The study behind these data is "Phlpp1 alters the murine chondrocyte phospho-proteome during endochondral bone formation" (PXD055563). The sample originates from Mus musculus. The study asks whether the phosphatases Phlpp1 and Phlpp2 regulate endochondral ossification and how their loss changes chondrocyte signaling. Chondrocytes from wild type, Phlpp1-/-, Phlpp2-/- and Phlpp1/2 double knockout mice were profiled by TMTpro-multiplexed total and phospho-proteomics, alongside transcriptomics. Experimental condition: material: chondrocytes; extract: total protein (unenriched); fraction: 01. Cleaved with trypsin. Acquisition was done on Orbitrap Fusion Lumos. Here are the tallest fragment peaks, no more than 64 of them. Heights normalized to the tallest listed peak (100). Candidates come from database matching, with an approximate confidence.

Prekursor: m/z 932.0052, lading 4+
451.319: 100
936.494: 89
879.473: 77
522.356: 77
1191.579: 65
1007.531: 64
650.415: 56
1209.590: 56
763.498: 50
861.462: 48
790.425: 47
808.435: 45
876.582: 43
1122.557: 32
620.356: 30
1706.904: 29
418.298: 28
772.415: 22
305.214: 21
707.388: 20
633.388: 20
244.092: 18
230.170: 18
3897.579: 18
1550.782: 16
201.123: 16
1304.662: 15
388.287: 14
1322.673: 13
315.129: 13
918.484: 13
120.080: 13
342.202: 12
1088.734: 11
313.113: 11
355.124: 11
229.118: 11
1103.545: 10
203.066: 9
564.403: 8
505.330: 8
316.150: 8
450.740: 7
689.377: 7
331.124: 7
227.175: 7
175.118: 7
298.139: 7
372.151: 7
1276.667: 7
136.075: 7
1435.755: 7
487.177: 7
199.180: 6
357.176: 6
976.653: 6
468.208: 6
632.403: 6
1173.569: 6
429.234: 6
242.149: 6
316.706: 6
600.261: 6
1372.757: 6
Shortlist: {"(tmtpro)-LSDSTAGADSLLDISSEADQQDLLVLLQAK(tmtpro)": "secure"}
PTMs: a TMTpro tag on the N-terminus and a TMTpro tag on K30 | Molecular formula: C148[13C]14H272N36[15N]4O58 | Error: +0.0 ppm | Backbone bonds with an ion: 19 of 29 | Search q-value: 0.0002 | Source protein: Ankycorbin (Rai14, Q9EP71) | Species: Mus musculus | Neutral mass: 3723.992 Da | Order not fixed by the main ion series: I14-L23, L24-V25
Interpreted peaks: {"y1": 451.319, "y2": 522.356, "y3": 650.415, "y4": 763.498, "y5": 876.582, "y7": 1088.734, "b1": 418.298, "b2": 505.330, "b3": 620.356, "b4": 707.388, "b5": 808.435, "b6": 879.473, "b7": 936.494, "b8": 1007.531, "b9": 1122.557, "b10": 1209.590, "b11": 1322.673, "b12": 1435.755, "b13": 1550.782, "y3-H2O": 632.403, "y3-NH3": 633.388, "b4-H2O": 689.377, "b5-H2O": 790.425, "b6-H2O": 861.462, "b7-H2O": 918.484, "b10-H2O": 1191.579, "b11-H2O": 1304.662, "internal LL-CO": 199.180, "internal SL": 201.123, "internal SD": 203.066, "internal LL": 227.175, "internal LD": 229.118, "internal LQ": 242.149, "internal DQ": 244.092, "internal DSL-H2O": 298.139, "internal ADQ": 315.129, "internal DSL": 316.150, "internal GADS": 331.124, "internal LLD": 342.202, "internal QDL": 357.176, "internal DQQ": 372.151, "internal DSLL": 429.234, "internal DQQD": 487.177, "tag ion": 305.214}